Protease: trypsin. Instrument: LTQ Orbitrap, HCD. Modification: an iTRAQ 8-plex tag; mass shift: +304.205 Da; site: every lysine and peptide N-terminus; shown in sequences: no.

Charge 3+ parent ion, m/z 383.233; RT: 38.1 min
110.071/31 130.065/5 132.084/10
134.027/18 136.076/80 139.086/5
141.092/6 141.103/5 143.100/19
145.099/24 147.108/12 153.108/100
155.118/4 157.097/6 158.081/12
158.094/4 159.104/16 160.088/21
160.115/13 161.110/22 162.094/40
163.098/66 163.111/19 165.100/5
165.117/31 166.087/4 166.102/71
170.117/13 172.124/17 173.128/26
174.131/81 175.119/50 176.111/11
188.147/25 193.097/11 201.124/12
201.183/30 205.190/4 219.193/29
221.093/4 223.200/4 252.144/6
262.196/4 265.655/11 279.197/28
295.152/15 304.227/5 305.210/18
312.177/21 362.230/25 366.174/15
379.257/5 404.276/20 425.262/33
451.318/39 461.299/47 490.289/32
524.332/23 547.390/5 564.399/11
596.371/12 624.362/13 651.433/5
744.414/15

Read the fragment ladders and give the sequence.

For the precursor at m/z 383.233 in charge state 3+, the neutral mass is 1146.677 Da.

y series, read from the C-terminus, starting from water plus a proton (19.018):
y1 175.119: +156.101 = R
y2 312.177: +137.058 = H
y3 425.262: +113.085 = L/I
y4 524.332: +99.070 = V
y6 744.414: +220.082 = maybe G + Y; order not shown
Gap between the last y ion and the whole peptide (MH+): 403.27 = V with the terminal +304.21

Beginning at a proton (1.007), read the b ions from the N-terminus:
b1 404.276: +403.269 = V with the terminal +304.21
b2 461.299: +57.023 = G
b3 624.362: +163.063 = Y

The matched sequence, VGYVLHR, has a theoretical mass of 1146.682 Da. Telling L from I takes more than these masses.

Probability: 0.98
Fragment annotation: y1 175.119 | y2 312.177 | y3 425.262 | y4 524.332 | y6 744.414 | b1 404.276 | b2 461.299 | b3 624.362 | y1-NH3 158.094 | y2-NH3 295.152 | a3 596.371 | immonium H 110.071 | immonium Y 136.076 | whole tag 305.210